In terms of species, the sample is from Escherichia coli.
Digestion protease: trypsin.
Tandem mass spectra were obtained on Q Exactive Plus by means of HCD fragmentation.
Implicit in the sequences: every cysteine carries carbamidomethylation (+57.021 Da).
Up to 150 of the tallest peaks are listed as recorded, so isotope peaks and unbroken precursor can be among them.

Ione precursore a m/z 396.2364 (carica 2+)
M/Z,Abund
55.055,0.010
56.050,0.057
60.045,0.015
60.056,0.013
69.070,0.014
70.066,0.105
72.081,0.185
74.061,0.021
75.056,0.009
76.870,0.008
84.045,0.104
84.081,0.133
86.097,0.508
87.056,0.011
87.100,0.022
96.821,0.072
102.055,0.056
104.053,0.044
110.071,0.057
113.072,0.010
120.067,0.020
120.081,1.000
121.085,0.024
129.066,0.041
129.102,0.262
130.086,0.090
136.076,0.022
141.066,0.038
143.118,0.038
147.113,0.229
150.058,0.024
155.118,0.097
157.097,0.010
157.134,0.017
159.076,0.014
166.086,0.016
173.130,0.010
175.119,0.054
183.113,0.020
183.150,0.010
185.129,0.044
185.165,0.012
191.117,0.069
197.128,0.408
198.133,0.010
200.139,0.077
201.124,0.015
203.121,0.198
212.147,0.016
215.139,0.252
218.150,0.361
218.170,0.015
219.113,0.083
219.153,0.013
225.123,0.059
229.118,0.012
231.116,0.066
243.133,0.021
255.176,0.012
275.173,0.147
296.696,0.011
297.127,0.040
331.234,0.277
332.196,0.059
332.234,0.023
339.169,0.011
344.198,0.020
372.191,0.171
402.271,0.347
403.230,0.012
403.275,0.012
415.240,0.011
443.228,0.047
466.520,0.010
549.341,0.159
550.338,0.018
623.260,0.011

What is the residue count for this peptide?
Residues: 7.

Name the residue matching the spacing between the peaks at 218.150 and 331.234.
The distance between the peaks is 113.084, which fits the residue mass of leucine or isoleucine (L/I), 113.084.

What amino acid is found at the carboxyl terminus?
Residue: lysine (K).

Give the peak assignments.
147.113 [y1 +K], 218.150 [y2 +A], 331.234 [y3 +L], 402.271 [y4 +A], 549.341 [y5 +F], 275.173 [y5 2+], 243.133 [b2 +EL], 129.102 [y1-H2O], 130.086 [y1-NH3], 200.139 [y2-H2O], 201.124 [y2-NH3], 225.123 [b2-H2O], 372.191 [b3-H2O], 443.228 [b4-H2O], 102.055 [a1], 215.139 [a2], 157.134 [AL-CO internal], 185.129 [AL internal], 191.117 [FA-CO internal], 219.113 [FA internal], 332.196 [LFA internal], 84.045 [imm. E-H2O], 84.081 [imm. K-NH3], 86.097 [imm. L/I], 120.081 [imm. F], 87.100 [imm. L/I 13C], 121.085 [imm. F 13C], 219.153 [y2 13C], 332.234 [y3 13C], 403.275 [y4 13C]

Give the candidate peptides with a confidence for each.
  ELFALAK, probability 98%

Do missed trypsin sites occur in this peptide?
None present.

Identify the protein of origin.
Uncharacterized oxidoreductase YhhX (yhhX, P46853), residues 107 to 113.

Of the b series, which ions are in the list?
b2.